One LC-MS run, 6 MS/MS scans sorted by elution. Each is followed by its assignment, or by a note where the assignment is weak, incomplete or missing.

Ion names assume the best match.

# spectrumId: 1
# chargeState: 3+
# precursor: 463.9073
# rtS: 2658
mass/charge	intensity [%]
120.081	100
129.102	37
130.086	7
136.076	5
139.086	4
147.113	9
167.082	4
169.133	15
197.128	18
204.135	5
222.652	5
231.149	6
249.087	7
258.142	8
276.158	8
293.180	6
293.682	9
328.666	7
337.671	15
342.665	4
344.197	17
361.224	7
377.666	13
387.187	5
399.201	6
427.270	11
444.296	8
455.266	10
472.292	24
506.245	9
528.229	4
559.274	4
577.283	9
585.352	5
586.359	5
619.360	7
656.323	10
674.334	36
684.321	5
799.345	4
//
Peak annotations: 147.113 (y1+), 276.158 (y2+), 506.245 (y4+), 577.283 (y5+), 674.334 (y6+), 337.671 (y6++), 472.292 (b4+), 619.360 (b5+), 129.102 (y1-H2O+), 130.086 (y1-NH3+), 258.142 (y2-H2O+), 387.187 (y3-H2O+), 559.274 (y5-H2O+), 656.323 (y6-H2O+), 328.666 (y6-H2O++), 377.666 (y7-NH3++), 455.266 (b4-NH3+), 444.296 (a4+), 169.133 (internal PV-CO), 197.128 (internal PV), 344.197 (internal FPV), 528.229 (internal PATEE), 120.081 (imm F)
Possible identities:
- KFPVFN[Ammonia-loss]PATEEK (very likely, 90%)
Calculated monoisotopic mass: 1388.6976 Da
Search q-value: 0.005

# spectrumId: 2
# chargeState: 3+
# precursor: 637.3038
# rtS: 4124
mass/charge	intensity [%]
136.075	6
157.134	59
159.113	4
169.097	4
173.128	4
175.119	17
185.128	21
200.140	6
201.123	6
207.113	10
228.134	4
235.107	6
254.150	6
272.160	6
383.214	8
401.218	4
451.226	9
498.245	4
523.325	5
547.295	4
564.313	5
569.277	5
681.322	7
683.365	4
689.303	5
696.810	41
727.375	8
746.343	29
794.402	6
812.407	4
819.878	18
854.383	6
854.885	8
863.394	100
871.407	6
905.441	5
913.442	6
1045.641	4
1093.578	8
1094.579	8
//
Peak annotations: 175.119 (y1+), 451.226 (y3+), 564.313 (y4+), 727.375 (y5+), 696.810 (y12++), 746.343 (y13++), 819.878 (y14++), 863.394 (y15++), 185.128 (b2+), 272.160 (b3+), 854.383 (y15-H2O++), 854.885 (y15-NH3++), 254.150 (b3-H2O+), 401.218 (b4-H2O+), 157.134 (a2+), 173.128 (internal IS-CO), 201.123 (internal IS), 207.113 (internal SF-CO), 235.107 (internal SF), 136.075 (imm Y)
Possible identities:
- AISFVGSNQAGEYIFER with a sodium ion in place of a proton (+21.982 Da); the site is not settled (very likely, 90%)

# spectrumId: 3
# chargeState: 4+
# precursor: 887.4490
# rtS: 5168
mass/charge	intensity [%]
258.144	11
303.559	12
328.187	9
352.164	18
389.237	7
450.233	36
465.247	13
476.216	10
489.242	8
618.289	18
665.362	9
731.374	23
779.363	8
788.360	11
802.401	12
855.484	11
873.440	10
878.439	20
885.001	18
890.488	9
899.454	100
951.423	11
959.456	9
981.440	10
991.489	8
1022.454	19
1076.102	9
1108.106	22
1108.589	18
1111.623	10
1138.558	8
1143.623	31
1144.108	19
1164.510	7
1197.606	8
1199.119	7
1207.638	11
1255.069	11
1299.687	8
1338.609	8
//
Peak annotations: 489.242 (y4+), 618.289 (y5+), 731.374 (y6+), 802.401 (y7+), 899.454 (y8+), 450.233 (y8++), 352.164 (b3+), 465.247 (b4+), 665.362 (b6+), 1108.589 (y10-NH3+), 258.144 (internal LSG)
Possible identities:
- GFFLLSGVYDLEPIMHTSEN[Deamidated]APLLPALEDAQR as its M+2 isotope (likely, 65%)
- GFFLLSGVYDLEPIMHTSENAPLLPALEDAQR as its M+3 isotope (long shot, 25%)

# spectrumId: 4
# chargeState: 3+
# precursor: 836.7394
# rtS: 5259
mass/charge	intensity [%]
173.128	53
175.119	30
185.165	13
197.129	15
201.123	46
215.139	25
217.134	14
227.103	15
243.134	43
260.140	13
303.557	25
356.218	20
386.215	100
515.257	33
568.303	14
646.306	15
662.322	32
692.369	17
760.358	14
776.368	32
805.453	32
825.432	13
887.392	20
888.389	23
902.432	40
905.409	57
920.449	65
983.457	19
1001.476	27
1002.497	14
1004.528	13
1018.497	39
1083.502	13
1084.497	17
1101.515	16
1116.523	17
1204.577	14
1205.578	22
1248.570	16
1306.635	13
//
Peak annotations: 175.119 (y1+), 386.215 (y3+), 515.257 (y4+), 662.322 (y5+), 776.368 (y6+), 905.409 (y7+), 1018.497 (y8+), 1204.577 (y9+), 201.123 (b2+), 887.392 (y7-H2O+), 888.389 (y7-NH3+), 1001.476 (y8-NH3+), 173.128 (a2+), 197.129 (internal IT-H2O), 215.139 (internal IT), 227.103 (internal EP), 243.134 (internal LE), 1205.578 (y9+ isotope)
Possible identities:
- ISPATMLEDEITWLENFEPNR as its M+3 isotope (very likely, 90%)
Calculated monoisotopic mass: 2504.1893 Da
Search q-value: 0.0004

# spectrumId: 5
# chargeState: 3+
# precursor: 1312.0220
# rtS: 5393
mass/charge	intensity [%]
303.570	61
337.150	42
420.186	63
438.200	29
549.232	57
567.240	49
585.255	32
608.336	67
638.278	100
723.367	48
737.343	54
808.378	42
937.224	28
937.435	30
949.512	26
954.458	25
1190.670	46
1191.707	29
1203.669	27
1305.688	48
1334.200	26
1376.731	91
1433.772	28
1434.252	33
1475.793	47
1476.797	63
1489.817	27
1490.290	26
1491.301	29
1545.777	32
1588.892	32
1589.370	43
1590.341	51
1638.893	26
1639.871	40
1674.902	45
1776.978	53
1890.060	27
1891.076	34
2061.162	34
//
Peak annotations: 608.336 (y5+), 723.367 (y6+), 1190.670 (y10+), 1305.688 (y11+), 1376.731 (y12+), 1475.793 (y13+), 1588.892 (y14+), 1776.978 (y16+), 1890.060 (y17+), 1489.817 (y27++), 1589.370 (y29++), 1638.893 (y30++), 585.255 (b5+), 954.458 (b9+), 1203.669 (y22-H2O++), 337.150 (b3-H2O+), 438.200 (b4-H2O+), 567.240 (b5-H2O+), 638.278 (b6-H2O+), 737.343 (b7-H2O+), 808.378 (b8-H2O+), 937.435 (b9-NH3+), 1476.797 (y13+ isotope), 1891.076 (y17+ isotope)
Possible identities:
- EPQTEAVAQLAQELYNSGLLSTLVADLQLIDFEGKK as its M+2 isotope (likely, 70%)
- EPQTEAVAQLAQELYN[Deamidated]SGLLSTLVADLQLIDFEGKK as its M+1 isotope (long shot, 15%)

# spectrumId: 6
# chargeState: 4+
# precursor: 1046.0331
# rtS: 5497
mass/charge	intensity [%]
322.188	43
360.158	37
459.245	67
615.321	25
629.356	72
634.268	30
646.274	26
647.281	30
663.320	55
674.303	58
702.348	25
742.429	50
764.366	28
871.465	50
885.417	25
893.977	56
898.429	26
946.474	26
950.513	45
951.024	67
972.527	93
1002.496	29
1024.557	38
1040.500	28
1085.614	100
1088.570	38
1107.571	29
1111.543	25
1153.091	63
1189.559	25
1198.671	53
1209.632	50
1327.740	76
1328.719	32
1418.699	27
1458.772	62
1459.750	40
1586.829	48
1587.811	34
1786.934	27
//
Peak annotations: 322.188 (y2+), 459.245 (y3+), 629.356 (y5+), 742.429 (y6+), 871.465 (y7+), 972.527 (y8+), 1085.614 (y9+), 1198.671 (y10+), 1327.740 (y11+), 1458.772 (y12+), 1586.829 (y13+), 1786.934 (y15+), 893.977 (y15++), 950.513 (y16++), 1088.570 (y18++), 1153.091 (y19++), 1209.632 (y20++), 360.158 (b3+), 663.320 (b6+), 764.366 (b7+)
Possible identities:
- VEMFGVTGPGLEQSSELLEEFLSLQMEILTELGLHFR as its M+2 isotope (near certain, 98%)
Calculated monoisotopic mass: 4178.0956 Da
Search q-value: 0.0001

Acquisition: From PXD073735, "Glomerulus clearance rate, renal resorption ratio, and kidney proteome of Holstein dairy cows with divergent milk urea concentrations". The sample is from Bos taurus. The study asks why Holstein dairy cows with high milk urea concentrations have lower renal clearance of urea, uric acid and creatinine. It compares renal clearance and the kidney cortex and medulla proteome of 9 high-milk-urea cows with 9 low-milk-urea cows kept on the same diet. The sample: strain: German Holstein; material: kidney cortex and medulla; medium: total mixed ration, 15% crude protein. The sample was digested using trypsin. The instrument in this experiment was Q Exactive HF.